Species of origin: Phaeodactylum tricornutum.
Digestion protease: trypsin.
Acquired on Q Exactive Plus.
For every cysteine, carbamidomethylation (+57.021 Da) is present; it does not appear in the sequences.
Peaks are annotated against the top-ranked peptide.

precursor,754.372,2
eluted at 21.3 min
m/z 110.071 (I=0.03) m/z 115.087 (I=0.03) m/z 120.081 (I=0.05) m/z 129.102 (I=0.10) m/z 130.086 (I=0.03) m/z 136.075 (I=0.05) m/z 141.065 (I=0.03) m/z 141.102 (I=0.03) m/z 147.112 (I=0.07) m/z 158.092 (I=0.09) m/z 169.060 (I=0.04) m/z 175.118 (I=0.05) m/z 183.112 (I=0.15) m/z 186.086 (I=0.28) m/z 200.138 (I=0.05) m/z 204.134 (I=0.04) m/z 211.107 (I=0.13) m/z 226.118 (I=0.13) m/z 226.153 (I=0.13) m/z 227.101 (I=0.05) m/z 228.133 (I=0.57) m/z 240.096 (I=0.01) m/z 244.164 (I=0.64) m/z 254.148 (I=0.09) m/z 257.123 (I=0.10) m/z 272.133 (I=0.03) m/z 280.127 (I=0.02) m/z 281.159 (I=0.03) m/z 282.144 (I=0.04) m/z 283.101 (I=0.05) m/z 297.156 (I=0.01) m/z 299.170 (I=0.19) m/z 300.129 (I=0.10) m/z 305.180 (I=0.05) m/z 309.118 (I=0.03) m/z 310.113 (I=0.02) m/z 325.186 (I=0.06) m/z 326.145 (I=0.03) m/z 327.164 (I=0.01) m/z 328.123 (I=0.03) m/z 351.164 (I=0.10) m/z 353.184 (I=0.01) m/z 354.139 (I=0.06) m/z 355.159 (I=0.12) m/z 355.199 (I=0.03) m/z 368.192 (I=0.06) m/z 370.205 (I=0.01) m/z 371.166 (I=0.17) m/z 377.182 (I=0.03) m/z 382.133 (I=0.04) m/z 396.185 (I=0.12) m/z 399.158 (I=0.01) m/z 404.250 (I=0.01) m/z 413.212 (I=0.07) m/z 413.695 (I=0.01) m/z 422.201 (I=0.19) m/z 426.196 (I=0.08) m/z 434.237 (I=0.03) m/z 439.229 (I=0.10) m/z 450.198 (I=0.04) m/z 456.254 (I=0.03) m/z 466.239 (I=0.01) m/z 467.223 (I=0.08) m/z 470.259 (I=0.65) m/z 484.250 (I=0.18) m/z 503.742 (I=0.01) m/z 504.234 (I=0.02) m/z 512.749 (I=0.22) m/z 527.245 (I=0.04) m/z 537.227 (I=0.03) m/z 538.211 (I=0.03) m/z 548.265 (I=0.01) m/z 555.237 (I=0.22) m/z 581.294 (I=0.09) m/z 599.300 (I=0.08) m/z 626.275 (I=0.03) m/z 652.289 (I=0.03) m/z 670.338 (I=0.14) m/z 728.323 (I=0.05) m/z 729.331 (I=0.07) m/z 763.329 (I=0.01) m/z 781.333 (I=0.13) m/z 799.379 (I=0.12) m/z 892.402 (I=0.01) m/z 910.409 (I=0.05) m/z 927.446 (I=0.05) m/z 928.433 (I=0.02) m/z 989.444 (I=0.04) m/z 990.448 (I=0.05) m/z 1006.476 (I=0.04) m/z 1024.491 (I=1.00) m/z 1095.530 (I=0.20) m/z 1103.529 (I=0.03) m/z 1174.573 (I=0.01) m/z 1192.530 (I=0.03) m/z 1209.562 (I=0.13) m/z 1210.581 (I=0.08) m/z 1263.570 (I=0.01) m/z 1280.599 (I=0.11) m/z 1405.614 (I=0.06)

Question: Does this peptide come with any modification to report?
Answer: No, none.

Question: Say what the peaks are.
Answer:
129.102: y1-H2O
130.086: y1-NH3
147.112: y1
158.092: int(NA-CO)
186.086: int(NA)
200.138: a2
211.107: b2-NH3
226.118: int(PQ)
226.153: y2-H2O
227.101: int(EP)
228.133: b2
244.164: y2
257.123: int(ANA)
281.159: b3-H2O
282.144: b3-NH3
297.156: int(APQ)
299.170: b3
300.129: int(NAN)
355.159: int(PQE)
355.199: y3-H2O
371.166: int(NANA)
396.185: b4-NH3
413.212: b4
426.196: int(APQE)
456.254: a5
466.239: b5-H2O
467.223: b5-NH3
470.259: y4
484.250: b5
503.742: y9-H2O 2+
504.234: y9-NH3 2+
512.749: y9 2+
548.265: y10 2+
555.237: int(PQEAE)
599.300: y5
652.289: int(PQEAEP)
670.338: y6
799.379: y7
910.409: y8-NH3
927.446: y8
1006.476: y9-H2O
1024.491: y9
1095.530: y10
1209.562: y11
1263.570: y12-NH3
1280.599: y12

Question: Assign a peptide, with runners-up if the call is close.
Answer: LNANAPQEAEPEPK
Probability: 99%